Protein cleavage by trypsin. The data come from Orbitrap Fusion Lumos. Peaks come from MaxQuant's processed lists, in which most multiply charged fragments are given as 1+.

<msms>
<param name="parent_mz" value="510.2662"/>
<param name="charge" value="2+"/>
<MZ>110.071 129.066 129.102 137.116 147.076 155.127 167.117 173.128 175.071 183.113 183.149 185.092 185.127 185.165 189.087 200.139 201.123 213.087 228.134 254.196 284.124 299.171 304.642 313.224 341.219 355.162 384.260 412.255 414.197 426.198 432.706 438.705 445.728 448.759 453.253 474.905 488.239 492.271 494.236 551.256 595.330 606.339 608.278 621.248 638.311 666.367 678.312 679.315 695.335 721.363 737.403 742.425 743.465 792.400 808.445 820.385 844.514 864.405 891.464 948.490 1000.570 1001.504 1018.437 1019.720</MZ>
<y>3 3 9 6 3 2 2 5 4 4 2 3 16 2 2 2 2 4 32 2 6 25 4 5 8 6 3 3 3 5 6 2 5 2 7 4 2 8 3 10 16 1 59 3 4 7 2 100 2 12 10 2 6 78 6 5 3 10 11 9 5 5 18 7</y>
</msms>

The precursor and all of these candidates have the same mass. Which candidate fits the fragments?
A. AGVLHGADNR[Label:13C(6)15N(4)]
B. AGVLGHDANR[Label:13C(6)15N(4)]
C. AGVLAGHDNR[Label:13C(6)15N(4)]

The answer is AGVLAGHDNR[Label:13C(6)15N(4)], option C. The matched b and y ions number 12 for A, 10 for B and 16 for C.

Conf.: 99%
Peak labels: 110.071 -> imm H | 129.066 -> b2 | 167.117 -> y1-H2O | 185.127 -> y1 | 200.139 -> a3 | 228.134 -> b3 | 299.171 -> y2 | 304.642 -> y5²⁺ | 313.224 -> a4 | 341.219 -> b4 | 384.260 -> a5 | 412.255 -> b5 | 414.197 -> y3 | 551.256 -> y4 | 606.339 -> b7 | 608.278 -> y5 | 679.315 -> y6 | 721.363 -> b8 | 792.400 -> y7 | 891.464 -> y8 | 948.490 -> y9